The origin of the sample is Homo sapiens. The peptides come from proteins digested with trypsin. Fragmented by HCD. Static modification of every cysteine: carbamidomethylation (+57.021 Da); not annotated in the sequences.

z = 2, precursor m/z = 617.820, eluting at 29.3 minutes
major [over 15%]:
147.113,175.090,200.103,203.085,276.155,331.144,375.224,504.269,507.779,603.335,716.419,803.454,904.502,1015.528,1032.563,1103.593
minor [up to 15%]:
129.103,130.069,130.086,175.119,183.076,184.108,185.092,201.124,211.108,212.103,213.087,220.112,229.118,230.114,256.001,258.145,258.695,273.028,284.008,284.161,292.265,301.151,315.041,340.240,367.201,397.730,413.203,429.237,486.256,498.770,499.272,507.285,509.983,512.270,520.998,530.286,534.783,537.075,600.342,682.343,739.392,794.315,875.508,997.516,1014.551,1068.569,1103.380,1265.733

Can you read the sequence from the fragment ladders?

With m/z 617.820 and charge 2+, the precursor has a neutral mass of 1233.625 Da.

y ladder, starting at 19.018 for water plus a proton, read from the C-terminus:
y1 147.113: +128.095 = K
y2 276.155: +129.042 = possibly E
y3 375.224: +99.069 = V
y4 504.269: +129.045 = E
y5 603.335: +99.066 = V
y6 716.419: +113.084 = L/I
y7 803.454: +87.035 = S
y8 904.502: +101.048 = T
y9 1032.563: +128.061 = Q
y10 1103.593: +71.030 = A
From: last y ion; to: whole peptide (MH+); difference: 131.04 = M

From the N-terminus, the b series, with one proton (1.007) as its origin:
b2 203.085: +202.078 = tentatively A + M, or D + S, or T + T, order unknown
b3 331.144: +128.059 = Q

The steps fix MAQTSLVEV[129.042]K, where a mass stands for residues that they leave open. L stands for leucine or isoleucine, which have the same mass.

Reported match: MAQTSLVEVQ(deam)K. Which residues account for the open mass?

Q(deam) accounts for the 129.042 gap (calc. 129.043).
Its calculated mass is 1233.627 Da, and the precursor gives 1233.625.

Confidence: 0.99
Annotated peaks: {"y1-H2O": 129.10, "y1-NH3": 130.09, "y1": 147.11, "a2": 175.09, "int(AQ)": 200.10, "int(SL)": 201.12, "b2": 203.09, "int(VE-H2O)": 211.11, "int(QT-H2O)": 212.10, "int(VE)": 229.12, "int(QT)": 230.11, "y2-H2O": 258.15, "y2": 276.16, "int(AQT)": 301.15, "b3": 331.14, "y3": 375.22, "int(SLVE)": 429.24, "y4-H2O": 486.26, "y4": 504.27, "y9-H2O++": 507.78, "y5": 603.34, "y6": 716.42, "y7": 803.45, "y8": 904.50, "y9-H2O": 1014.55, "y9-NH3": 1015.53, "y9": 1032.56, "y10": 1103.59}